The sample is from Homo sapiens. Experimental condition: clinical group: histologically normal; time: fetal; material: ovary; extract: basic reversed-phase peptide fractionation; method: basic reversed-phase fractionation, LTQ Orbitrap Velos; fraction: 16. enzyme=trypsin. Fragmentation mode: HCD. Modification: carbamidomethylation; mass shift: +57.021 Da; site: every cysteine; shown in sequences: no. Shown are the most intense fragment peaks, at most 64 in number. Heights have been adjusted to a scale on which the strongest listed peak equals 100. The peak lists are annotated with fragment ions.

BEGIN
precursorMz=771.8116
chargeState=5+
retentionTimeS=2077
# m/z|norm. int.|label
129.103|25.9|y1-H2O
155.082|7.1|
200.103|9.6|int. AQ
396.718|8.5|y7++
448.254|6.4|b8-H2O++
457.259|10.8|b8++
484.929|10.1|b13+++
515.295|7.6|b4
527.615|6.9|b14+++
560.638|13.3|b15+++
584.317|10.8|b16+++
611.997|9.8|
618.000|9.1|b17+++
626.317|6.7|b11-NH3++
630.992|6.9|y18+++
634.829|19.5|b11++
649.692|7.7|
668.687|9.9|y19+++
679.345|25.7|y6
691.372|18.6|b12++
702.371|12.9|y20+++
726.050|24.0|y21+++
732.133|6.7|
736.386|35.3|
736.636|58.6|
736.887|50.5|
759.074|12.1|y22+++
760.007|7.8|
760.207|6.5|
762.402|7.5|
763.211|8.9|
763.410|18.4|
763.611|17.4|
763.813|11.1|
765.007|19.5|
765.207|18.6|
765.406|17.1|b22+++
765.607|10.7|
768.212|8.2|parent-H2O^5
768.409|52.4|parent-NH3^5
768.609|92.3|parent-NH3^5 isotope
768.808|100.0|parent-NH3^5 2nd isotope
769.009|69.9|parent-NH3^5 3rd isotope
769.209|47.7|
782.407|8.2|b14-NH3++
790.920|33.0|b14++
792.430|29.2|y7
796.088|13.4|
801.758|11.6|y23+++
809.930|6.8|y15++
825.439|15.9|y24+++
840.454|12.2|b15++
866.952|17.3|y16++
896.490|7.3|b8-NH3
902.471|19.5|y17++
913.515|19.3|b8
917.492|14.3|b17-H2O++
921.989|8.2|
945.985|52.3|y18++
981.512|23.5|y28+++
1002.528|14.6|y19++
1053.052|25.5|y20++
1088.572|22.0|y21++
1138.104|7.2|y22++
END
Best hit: (carb)-KQSKPVTTPEEIAQVATISANGDKEIGNIISDAMKK
Assignment confidence: 0.90
Modifications: carbamylation on the N-terminus
Calculated monoisotopic mass: 3854.0095 Da
Mass error: +3.1 ppm
Matched intensity: 72%